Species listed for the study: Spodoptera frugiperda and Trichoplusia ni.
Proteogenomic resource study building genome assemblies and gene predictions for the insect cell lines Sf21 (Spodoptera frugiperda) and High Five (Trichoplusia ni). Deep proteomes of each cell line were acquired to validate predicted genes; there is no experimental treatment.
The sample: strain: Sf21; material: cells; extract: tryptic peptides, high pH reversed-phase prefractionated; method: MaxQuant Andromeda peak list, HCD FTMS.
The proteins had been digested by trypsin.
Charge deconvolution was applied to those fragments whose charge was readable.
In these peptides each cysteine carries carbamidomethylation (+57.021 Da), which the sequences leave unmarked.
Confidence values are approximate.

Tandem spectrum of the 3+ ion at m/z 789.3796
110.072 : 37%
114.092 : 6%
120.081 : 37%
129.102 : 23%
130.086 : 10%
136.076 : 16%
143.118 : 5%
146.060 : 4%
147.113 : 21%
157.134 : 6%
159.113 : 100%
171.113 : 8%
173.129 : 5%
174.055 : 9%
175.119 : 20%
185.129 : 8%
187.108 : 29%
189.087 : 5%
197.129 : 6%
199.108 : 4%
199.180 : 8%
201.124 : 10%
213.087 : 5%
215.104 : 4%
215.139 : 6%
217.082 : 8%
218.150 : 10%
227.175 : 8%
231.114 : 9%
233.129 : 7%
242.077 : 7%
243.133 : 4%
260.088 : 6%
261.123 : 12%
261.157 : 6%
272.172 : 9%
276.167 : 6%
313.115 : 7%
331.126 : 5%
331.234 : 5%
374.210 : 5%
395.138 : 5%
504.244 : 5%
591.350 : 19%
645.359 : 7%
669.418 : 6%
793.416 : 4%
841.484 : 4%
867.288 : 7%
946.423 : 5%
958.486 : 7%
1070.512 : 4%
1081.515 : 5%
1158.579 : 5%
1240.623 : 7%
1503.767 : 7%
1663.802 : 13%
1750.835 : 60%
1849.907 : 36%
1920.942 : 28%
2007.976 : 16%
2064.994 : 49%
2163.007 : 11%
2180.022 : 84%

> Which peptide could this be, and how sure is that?
* SVDGSAVSCFVVAECEGALRPR, probability 99%

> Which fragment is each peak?
* 120.081 = imm. F
* 143.118 = int(AV-CO)
* 157.134 = int(AL-CO)
* 159.113 = a2
* 171.113 = int(AV)
* 175.119 = y1
* 185.129 = int(AL)
* 187.108 = b2
* 215.104 = int(VD)
* 242.077 = int(DGS-H2O)
* 260.088 = int(DGS)
* 272.172 = y2
* 331.126 = int(DGSA)
* 395.138 = int(SCF)
* 669.418 = y6
* 958.486 = y8
* 1070.512 = y9-NH3
* 1081.515 = y20-H2O++
* 1158.579 = y10
* 1503.767 = y13
* 1663.802 = y14
* 1750.835 = y15
* 1849.907 = y16
* 1920.942 = y17
* 2007.976 = y18
* 2064.994 = y19
* 2163.007 = y20-NH3
* 2180.022 = y20